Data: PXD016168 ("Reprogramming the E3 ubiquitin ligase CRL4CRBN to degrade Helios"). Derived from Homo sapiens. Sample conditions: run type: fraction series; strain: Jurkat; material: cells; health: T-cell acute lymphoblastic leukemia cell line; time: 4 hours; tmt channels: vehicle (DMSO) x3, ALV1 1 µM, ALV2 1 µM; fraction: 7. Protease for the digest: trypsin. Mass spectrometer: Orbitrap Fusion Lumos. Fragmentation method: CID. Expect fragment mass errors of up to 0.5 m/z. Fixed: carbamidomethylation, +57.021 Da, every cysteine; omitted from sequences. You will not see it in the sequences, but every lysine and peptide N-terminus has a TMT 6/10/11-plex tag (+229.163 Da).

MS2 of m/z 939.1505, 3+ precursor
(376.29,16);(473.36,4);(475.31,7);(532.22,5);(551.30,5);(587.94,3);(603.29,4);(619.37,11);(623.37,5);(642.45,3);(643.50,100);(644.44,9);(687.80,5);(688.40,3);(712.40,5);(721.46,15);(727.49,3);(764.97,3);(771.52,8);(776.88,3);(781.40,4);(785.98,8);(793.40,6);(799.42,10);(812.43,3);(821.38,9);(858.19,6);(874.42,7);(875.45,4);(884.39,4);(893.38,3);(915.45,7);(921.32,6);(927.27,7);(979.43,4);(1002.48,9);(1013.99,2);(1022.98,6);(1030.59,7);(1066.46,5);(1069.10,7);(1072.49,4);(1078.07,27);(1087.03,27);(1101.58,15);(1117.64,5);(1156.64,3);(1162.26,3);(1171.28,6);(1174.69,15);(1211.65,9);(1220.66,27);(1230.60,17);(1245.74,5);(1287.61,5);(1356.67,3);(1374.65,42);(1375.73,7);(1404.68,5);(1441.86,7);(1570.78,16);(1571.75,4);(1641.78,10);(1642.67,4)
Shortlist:
1. ACASPSAQVEGSPVAGSDGSQPAVK	secure
Modifications: only the fixed ones
Molecular formula: C112[13C]8H197N31[15N]2O42S
Monoisotopic mass: 2814.4224 Da
Precursor mass error: +2.6 ppm
Explained intensity: 89%
Bonds covered: 18 of 24
Measured neutral mass: 2814.430 Da
Peak labels:
mz,ion
376.29,y1
475.31,y2
643.50,y4
771.52,y5
915.45,y7
1030.59,y8
1117.64,y9
1174.69,y10
587.94,y10^2
1245.74,y11
623.37,y11^2
1441.86,y13
721.46,y13^2
764.97,y14^2
793.40,y15^2
858.19,y16^2
532.22,b3
619.37,b4
874.42,b7
1002.48,b8
1101.58,b9
1230.60,b10
1287.61,b11
1374.65,b12
687.80,b12^2
1570.78,b14
785.98,b14^2
1641.78,b15
821.38,b15^2
893.38,b17^2
979.43,b19^2
1022.98,b20^2
1087.03,b21^2
1171.28,b23^2
1220.66,b24^2
1156.64,y10-H2O
712.40,y13-H2O^2
1356.67,b12-H2O
727.49,b13-H2O^2
776.88,b14-H2O^2
812.43,b15-H2O^2
884.39,b17-H2O^2
1013.99,b20-H2O^2
1078.07,b21-H2O^2
1211.65,b24-H2O^2
644.44,y4 13C
875.45,b7 13C
1375.73,b12 13C
1571.75,b14 13C
1642.67,b15 13C